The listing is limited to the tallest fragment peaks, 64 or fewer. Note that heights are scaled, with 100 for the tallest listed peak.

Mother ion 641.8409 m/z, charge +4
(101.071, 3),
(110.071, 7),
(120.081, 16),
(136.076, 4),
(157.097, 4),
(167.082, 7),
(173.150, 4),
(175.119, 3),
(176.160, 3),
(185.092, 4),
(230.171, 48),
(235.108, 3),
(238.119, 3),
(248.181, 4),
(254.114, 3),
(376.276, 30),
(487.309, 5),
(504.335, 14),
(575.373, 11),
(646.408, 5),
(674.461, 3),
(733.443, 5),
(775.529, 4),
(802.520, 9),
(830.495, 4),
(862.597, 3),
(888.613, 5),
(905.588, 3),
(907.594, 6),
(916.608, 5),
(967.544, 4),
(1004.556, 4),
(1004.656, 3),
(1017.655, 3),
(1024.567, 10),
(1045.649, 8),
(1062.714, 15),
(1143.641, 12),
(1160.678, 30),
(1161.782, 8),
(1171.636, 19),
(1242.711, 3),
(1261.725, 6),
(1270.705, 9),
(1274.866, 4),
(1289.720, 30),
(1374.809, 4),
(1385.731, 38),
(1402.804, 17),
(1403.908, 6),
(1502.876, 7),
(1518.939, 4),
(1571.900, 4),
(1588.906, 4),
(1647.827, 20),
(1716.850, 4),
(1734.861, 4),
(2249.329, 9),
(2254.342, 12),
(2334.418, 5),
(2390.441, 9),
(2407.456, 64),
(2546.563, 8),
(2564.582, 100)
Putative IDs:
* (tmt)-C(cam)K(tmt)GYGFVDFDSPSAAQK(tmt): 0.99
Modified residues: a TMT 6/10/11-plex tag on the N-terminus, carbamidomethylation on C1, a TMT 6/10/11-plex tag on K2 and a TMT 6/10/11-plex tag on K17
Molecular formula: C107[13C]12H181N24[15N]3O33S
Precursor error: -0.2 ppm
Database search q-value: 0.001
Protein match: RNA-binding motif, single-stranded-interacting protein 2 (RBMS2, Q15434)
Protein positions: 96-112
Observed mass: 2563.334 Da
Order taken from the database: C1-Y4, F9-D10
Ions assigned: Q immonium (101.07); F immonium (120.08); Y immonium (136.08); cleaved tag (230.17); y1 (376.28); y2-NH3 (487.31); y2 (504.34); y3 (575.37); y4 (646.41); y5 (733.44); y6 (830.50); b4 (967.54); b5 (1024.57); a6 (1143.64); b6 (1171.64); a7 (1242.71); b7 (1270.71); b8 (1385.73); b10 (1647.83); b11-H2O (1716.85); b11 (1734.86)

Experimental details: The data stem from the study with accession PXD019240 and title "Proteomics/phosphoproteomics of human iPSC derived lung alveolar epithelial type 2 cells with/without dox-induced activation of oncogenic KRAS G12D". Taxonomy: Homo sapiens. The protease used was trypsin. Spectrometer: Q Exactive HF-X. Fragments with a clear isotope pattern were recalculated as singly charged ions.